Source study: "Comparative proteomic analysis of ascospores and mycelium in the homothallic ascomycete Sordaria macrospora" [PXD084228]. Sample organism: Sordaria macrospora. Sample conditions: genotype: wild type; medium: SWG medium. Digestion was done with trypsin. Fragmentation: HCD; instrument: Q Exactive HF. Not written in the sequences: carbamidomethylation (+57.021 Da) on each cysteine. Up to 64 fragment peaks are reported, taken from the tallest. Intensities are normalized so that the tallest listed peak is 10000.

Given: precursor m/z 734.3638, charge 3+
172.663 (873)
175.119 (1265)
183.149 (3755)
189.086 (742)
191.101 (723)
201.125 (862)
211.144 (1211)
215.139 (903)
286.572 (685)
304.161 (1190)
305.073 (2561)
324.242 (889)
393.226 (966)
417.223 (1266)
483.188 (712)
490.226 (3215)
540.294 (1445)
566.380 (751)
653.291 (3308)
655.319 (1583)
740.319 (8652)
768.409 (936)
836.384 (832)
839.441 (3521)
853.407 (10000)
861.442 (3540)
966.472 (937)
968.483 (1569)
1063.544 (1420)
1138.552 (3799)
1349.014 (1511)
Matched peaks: 175.119 -> y1 +R | 304.161 -> y2 +E | 490.226 -> y4 +GE | 653.291 -> y5 +Y | 740.319 -> y6 +S | 853.407 -> y7 +L | 966.472 -> y8 +L | 1063.544 -> y9 +P | 861.442 -> b8 | 1138.552 -> b10 +YN | 836.384 -> y7-17 | 183.149 -> int(PL-28) | 201.125 -> int(LS) | 211.144 -> int(PL)
Candidate peptides:
* APVLLM[Oxidation]GYYNPLLSYGEER, 0.90
Modified residues: oxidation on M6
Elemental formula: C101H153N23O30S
Monoisotopic mass: 2200.0874 Da
Mass error: -8.1 ppm
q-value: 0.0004
From protein: Tryptophan synthase (SMACR_08139, A0A8S8ZDN7)
Position in protein: 95-113
Organism: Sordaria macrospora
Observed mass: 2200.070 Da
Residues the ladder does not order: A1-Y8, Y9-N10, G16-E17